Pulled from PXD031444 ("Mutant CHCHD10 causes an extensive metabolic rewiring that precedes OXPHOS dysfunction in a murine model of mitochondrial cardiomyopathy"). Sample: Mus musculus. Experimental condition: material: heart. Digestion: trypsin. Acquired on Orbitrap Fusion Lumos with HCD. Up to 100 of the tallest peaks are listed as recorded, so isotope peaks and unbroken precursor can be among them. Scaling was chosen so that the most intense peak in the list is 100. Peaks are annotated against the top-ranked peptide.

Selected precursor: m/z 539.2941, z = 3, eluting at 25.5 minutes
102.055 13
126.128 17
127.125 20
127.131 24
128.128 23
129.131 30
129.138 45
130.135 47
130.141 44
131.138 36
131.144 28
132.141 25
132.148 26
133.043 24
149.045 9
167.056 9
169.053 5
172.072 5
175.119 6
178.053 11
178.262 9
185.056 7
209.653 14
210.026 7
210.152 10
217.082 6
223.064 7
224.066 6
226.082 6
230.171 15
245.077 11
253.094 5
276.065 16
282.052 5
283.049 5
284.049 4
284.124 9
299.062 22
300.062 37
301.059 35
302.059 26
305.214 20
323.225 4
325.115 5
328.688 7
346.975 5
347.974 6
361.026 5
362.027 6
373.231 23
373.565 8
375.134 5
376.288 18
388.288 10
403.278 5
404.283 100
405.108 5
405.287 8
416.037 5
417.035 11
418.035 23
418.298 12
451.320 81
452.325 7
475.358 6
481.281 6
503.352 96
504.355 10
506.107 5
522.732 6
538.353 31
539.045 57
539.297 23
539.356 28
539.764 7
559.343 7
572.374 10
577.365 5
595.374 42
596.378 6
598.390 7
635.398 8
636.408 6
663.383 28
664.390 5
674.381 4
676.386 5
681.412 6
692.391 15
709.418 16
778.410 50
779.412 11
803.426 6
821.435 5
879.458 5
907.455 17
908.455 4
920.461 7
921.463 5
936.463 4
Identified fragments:
451.320  y1
595.374  y3
709.418  y4
404.283  b1
503.352  b2
663.383  b3
778.410  b4
907.455  b5
577.365  y3-H2O
692.391  y4-NH3
821.435  y5-NH3
936.463  y6-NH3
376.288  a1
475.358  a2
879.458  a5
172.072  int. NG
217.082  int. DE-CO
245.077  int. DE
276.065  int. C[+57.0215]D
375.134  int. VC[+57.0215]D
405.108  int. C[+57.0215]DE
102.055  imm(E)
133.043  imm(C(cam))
305.214  tag ion
126.128  tag reporter
127.125  tag reporter
127.131  tag reporter
128.128  tag reporter
129.131  tag reporter
129.138  tag reporter
130.135  tag reporter
130.141  tag reporter
131.138  tag reporter
131.144  tag reporter
132.141  tag reporter
132.148  tag reporter
405.287  b1 isotope
452.325  y1 isotope
504.355  b2 isotope
596.378  y3 isotope
664.390  b3 isotope
779.412  b4 isotope
908.455  b5 isotope
Sequence: [+304.2071]-VVC[+57.0215]DENGSK[+304.2071] (secure, 99%)
Modified residues: a TMTpro tag on the N-terminus, carbamidomethylation on C3 and a TMTpro tag on K9
Molecular formula: C55[13C]14H116N14[15N]4O23S
Calculated monoisotopic mass: 1614.8533 Da
Precursor error: +4.5 ppm
Matched intensity: 61%
Cleavages seen: 7 of 8
Neutral mass: 1614.860 Da
Residues the ladder does not order: G7-S8